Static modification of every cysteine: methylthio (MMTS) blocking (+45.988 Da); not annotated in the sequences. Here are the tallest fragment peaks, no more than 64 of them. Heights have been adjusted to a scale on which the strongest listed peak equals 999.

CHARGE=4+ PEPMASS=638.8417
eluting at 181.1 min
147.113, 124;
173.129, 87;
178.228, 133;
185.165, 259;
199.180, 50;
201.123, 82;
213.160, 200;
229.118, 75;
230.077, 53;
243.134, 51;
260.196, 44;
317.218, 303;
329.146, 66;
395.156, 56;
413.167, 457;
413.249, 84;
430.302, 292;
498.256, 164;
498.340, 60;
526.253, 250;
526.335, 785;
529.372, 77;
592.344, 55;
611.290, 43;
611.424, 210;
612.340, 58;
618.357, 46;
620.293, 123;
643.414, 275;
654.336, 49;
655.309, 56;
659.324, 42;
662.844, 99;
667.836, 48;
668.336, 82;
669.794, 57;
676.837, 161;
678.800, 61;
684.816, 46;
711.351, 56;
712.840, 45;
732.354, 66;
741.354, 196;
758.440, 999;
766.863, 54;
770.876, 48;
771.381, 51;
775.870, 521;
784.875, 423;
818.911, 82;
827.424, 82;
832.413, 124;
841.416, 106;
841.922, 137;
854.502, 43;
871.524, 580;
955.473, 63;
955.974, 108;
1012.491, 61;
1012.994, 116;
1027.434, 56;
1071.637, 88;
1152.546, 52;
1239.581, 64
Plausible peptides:
#1 LVLEHSKDDDSLESLLDNVIGLK (0.99)
Modifications: none
Monoisotopic mass: 2551.3381 Da
Bond coverage: 15 of 22
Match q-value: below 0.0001
Protein's organism: Mus musculus
Residues the ladder does not order: L1-V2, L3-H5, S6-D10
Fragment annotation: 147.113 is y1 | 260.196 is y2 | 317.218 is y3 | 430.302 is y4 | 529.372 is y5 | 643.414 is y6 | 758.440 is y7 | 871.524 is y8 | 1071.637 is y10 | 654.336 is y18+++ | 213.160 is b2 | 592.344 is b5 | 1152.546 is b10 | 1239.581 is b11 | 620.293 is b11++ | 676.837 is b12++ | 741.354 is b13++ | 784.875 is b14++ | 841.416 is b15++ | 955.473 is b17++ | 1012.491 is b18++ | 854.502 is y8-NH3 | 611.290 is b11-H2O++ | 667.836 is b12-H2O++ | 732.354 is b13-H2O++ | 775.870 is b14-H2O++ | 832.413 is b15-H2O++ | 185.165 is a2 | 173.129 is SL-CO internal | 201.123 is SL internal | 229.118 is LD internal | 230.077 is DN internal | 243.134 is LE internal | 329.146 is DNV internal | 841.922 is b15++ M+1 | 955.974 is b17++ M+1 | 1012.994 is b18++ M+1

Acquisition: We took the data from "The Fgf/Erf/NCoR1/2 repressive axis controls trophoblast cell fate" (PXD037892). The sample was prepared from Mus musculus. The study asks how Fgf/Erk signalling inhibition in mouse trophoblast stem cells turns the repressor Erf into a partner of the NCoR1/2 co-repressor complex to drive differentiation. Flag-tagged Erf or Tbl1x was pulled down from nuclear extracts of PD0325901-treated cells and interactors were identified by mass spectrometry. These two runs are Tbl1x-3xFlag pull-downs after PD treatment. Sample conditions: strain: TSGFP trophoblast stem cell line; material: trophoblast stem cells; genotype: Tbl1x-3xFlag overexpression; treatment: PD0325901; dose: 3 µM; extract: anti-FLAG co-immunoprecipitation of nuclear extract, on-bead digest; method: Orbitrap Fusion Lumos. Proteins were subjected to digestion with trypsin. Spectra were acquired by HCD fragmentation.